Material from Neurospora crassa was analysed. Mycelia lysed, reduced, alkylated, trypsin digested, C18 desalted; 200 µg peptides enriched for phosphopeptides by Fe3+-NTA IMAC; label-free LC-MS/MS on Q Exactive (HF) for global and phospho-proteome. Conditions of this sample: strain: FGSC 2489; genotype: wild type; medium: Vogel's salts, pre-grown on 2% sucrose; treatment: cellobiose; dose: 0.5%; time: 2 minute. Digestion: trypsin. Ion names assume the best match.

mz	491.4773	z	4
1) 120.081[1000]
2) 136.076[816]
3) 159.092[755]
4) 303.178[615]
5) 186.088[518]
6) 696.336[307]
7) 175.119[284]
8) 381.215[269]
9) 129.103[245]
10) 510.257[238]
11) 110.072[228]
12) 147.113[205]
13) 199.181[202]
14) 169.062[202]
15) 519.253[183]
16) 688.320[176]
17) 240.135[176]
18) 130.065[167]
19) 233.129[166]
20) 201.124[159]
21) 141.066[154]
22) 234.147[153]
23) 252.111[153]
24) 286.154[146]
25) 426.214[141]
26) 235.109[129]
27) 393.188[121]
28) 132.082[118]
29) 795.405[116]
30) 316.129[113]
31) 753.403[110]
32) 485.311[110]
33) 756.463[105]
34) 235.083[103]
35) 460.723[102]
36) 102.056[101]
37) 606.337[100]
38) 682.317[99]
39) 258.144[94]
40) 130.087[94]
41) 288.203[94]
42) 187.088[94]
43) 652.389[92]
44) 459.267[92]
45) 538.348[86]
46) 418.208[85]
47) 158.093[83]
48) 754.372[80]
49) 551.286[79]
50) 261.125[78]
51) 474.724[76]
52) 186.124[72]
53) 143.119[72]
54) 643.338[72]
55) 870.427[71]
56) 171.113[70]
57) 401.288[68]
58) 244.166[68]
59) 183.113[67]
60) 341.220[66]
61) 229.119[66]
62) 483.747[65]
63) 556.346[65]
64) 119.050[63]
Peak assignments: 102.06 -> immonium E; 110.07 -> immonium H; 120.08 -> immonium F; 136.08 -> immonium Y; 143.12 -> internal-IG-28; 158.09 -> y1-17; 159.09 -> immonium W; 171.11 -> internal-IG; 175.12 -> y1; 233.13 -> internal-PY-28; 235.08 -> b2-17; 252.11 -> b2; 261.13 -> internal-PY; 286.15 -> y2-17; 303.18 -> y2; 393.19 -> b7(2+); 418.21 -> y3; 474.72 -> b8(2+); 519.25 -> y4; 682.32 -> y5; 688.32 -> b6
Candidates, best first: {"NHIGHEPYFWYTDQR": "very high, 99%"}
Mods: none | Formula: C91H119N25O25 | Monoisotopic mass: 1961.8809 Da | Precursor mass error: -0.4 ppm | Matched intensity: 49% | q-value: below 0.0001